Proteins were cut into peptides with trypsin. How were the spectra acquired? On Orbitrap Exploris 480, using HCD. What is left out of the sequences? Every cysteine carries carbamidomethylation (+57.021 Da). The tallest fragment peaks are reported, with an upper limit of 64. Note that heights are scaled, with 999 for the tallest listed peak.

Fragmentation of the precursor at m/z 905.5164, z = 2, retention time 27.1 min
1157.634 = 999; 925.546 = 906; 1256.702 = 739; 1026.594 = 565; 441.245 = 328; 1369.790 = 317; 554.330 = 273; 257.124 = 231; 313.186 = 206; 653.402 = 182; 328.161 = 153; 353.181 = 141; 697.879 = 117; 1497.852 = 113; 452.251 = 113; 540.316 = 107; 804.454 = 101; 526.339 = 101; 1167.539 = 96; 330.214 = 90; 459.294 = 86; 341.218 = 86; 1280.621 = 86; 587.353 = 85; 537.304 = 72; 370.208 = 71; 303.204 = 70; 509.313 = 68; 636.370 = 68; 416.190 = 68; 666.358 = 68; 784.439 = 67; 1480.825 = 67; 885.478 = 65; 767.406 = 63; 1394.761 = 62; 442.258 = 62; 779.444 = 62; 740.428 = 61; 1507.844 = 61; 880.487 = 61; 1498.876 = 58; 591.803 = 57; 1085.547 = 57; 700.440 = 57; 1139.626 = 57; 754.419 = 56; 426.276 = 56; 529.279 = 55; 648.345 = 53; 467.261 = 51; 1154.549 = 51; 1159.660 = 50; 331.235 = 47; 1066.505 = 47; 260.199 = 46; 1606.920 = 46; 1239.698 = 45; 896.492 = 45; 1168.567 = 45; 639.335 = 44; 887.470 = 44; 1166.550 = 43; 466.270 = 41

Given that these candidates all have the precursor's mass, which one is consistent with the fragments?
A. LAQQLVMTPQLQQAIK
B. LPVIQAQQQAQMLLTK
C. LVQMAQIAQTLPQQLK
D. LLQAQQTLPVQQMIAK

It's A: LAQQLVMTPQLQQAIK. Per candidate, the matched b and y ions number 17 for A, 1 for B, 4 for C and 4 for D.

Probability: 0.99
Fragment assignments: 257.124 = int. QQ | 260.199 = y2 | 313.186 = b3 | 328.161 = int. AQQ | 331.235 = y3 | 341.218 = int. QLV | 370.208 = int. QQL | 441.245 = b4 | 459.294 = y4 | 467.261 = int. PQLQ | 526.339 = a5 | 537.304 = b5-NH3 | 554.330 = b5 | 587.353 = y5 | 636.370 = b6-NH3 | 653.402 = b6 | 666.358 = int. PQLQQA | 700.440 = y6 | 740.428 = y13-H2O²⁺ | 767.406 = b7-NH3 | 784.439 = b7 | 804.454 = y14-H2O²⁺ | 885.478 = b8 | 925.546 = y8 | 1026.594 = y9 | 1139.626 = y10-H2O | 1157.634 = y10 | 1256.702 = y11 | 1369.790 = y12 | 1480.825 = y13-NH3 | 1497.852 = y13